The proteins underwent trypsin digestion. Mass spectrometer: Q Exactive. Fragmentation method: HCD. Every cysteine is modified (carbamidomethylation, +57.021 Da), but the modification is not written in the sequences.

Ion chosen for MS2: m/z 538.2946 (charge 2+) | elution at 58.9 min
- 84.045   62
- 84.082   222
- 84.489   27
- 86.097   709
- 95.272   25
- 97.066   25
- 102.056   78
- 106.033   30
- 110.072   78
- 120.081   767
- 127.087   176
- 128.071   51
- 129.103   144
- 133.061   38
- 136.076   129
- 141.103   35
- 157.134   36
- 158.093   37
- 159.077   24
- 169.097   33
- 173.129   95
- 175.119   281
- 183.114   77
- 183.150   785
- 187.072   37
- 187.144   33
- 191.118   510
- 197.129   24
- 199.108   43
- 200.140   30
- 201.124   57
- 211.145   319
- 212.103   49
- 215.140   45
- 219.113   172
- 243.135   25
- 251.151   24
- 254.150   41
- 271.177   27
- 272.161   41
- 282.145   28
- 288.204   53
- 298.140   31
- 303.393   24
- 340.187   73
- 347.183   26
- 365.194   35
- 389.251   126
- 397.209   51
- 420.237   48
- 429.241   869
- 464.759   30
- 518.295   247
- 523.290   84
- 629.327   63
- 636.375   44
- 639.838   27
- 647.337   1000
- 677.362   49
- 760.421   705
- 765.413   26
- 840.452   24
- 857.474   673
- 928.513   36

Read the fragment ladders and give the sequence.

The precursor's neutral mass is 1074.575 Da, given m/z 538.2946 and charge 2+.

We read the y series from the C-terminus, starting from water plus a proton (19.018):
y1 175.119: +156.101 = R
y2 288.204: +113.085 = L/I
y3 389.251: +101.047 = T
y4 518.295: +129.044 = E
y5 647.337: +129.042 = E
y6 760.421: +113.084 = L/I
y7 857.474: +97.053 = P
y8 928.513: +71.039 = A
Beyond the last y ion, up to the whole peptide (MH+): 147.07 = F

Sequence matched: FAPLEETLR (theoretical mass 1074.571 Da). The mass differences alone cannot distinguish L from I.

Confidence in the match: 99%
Fragment matches:
84.045 → immonium E-H2O
86.097 → immonium L/I
102.056 → immonium E
120.081 → immonium F
141.103 → int. AP-CO
158.093 → y_1-NH3
169.097 → int. AP
175.119 → y_1
183.150 → int. PL-CO
187.144 → int. TL-CO
191.118 → a_2
197.129 → int. TL-H2O
211.145 → int. PL
215.140 → int. TL
219.113 → b_2
243.135 → int. LE
271.177 → y_2-NH3
288.204 → y_2
340.187 → int. PLE
389.251 → y_3
420.237 → y_7-H2O^2
464.759 → y_8^2
518.295 → y_4
629.327 → y_5-H2O
647.337 → y_5
760.421 → y_6
840.452 → y_7-NH3
857.474 → y_7
928.513 → y_8